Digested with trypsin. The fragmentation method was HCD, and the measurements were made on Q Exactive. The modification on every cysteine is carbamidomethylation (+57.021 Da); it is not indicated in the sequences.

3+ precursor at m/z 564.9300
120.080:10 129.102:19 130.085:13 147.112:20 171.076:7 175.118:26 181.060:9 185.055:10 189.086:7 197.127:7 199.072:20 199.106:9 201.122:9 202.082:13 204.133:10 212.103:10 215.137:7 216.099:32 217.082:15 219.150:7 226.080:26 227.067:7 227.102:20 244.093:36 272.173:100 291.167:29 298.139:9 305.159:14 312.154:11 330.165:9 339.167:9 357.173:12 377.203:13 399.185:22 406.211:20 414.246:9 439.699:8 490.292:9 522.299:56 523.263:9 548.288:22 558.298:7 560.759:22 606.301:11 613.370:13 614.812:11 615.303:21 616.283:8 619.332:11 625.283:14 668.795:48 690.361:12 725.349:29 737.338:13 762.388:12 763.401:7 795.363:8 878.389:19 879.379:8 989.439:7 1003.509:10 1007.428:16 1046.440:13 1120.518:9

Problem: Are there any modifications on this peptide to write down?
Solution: None.

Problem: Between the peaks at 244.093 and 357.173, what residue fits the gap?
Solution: Measured gap 113.080 versus residue mass 113.084: a match to leucine or isoleucine (L/I).

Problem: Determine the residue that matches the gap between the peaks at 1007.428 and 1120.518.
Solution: Observed 113.090, residue mass 113.084, matched to leucine or isoleucine (L/I).

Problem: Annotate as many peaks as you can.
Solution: 147.112 y1, 204.133 y2, 291.167 y3, 339.167 y6^2, 878.389 y8, 439.699 y8^2, 1007.428 y9, 1120.518 y10, 560.759 y10^2, 625.283 y11^2, 668.795 y12^2, 725.349 y13^2, 244.093 b2, 357.173 b3, 129.102 y1-18, 130.085 y1-17, 330.165 y6-18^2, 989.439 y9-18, 616.283 y11-18^2, 226.080 b2-18, 227.067 b2-17, 216.099 a2

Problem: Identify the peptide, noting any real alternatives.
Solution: NELSELESNRDDSGK (high, 90%)

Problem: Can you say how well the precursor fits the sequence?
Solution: With a calculated m/z of 564.9272, the error comes to +4.9 ppm.

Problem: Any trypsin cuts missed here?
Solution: Total missed: 1 (after R10).

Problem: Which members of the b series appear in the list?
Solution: b2 and b3.

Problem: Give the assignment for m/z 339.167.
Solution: m/z 339.167, ion y6^2, the last 6 residues (RDDSGK), charge 2+.